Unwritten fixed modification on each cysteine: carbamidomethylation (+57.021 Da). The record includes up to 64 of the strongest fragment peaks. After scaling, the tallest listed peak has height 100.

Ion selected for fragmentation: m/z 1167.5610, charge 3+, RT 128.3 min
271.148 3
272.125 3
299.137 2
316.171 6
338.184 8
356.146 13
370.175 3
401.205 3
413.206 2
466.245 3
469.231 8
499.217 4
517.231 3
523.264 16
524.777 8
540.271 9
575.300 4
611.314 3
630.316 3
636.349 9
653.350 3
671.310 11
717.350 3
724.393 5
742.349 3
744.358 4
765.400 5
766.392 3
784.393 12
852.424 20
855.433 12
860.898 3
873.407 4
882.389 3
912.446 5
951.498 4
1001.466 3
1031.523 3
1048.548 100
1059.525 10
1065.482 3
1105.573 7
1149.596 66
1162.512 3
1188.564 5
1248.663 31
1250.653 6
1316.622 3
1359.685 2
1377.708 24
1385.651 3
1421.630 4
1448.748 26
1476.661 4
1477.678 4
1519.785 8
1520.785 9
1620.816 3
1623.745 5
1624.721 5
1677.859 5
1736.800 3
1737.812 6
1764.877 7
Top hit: AIMPEELAGFEQCFLSGTAAEVTPVSEIGQYR (99%)
Modifications: only the fixed ones
Chemical formula: C154H238N38O51S2
Theoretical neutral mass: 3499.6640 Da
Mass error: -0.8 ppm
Share of listed intensity explained: 84%
Backbone bonds with an ion: 25 of 31
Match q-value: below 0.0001
Measured neutral mass: 3499.661 Da
Fragment annotation:
1048.548  y9
1149.596  y10
1248.663  y11
1448.748  y13
1377.708  y12
852.424  y7
523.264  y4
356.146  internal PEE
784.393  b7
855.433  b8
671.310  b6
1059.525  b10
636.349  y5
1520.785  y14 13C
540.271  internal PEELA
469.231  internal PEEL
1519.785  y14
338.184  y2
524.777  y9++
1764.877  y17
316.171  b3
1737.812  b15 13C
1188.564  b11
765.400  y6
1677.859  y16
912.446  b9
951.498  y8
1476.661  b13
575.300  y10++
1316.622  b12
1620.816  y15
1736.800  b15
1031.523  y9-NH3
401.205  internal AEVT
466.245  y3
766.392  b7-H2O
272.125  internal AAE
1359.685  y12-H2O
413.206  internal PVSE

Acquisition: Digestion enzyme: trypsin. Instrument used: Q Exactive.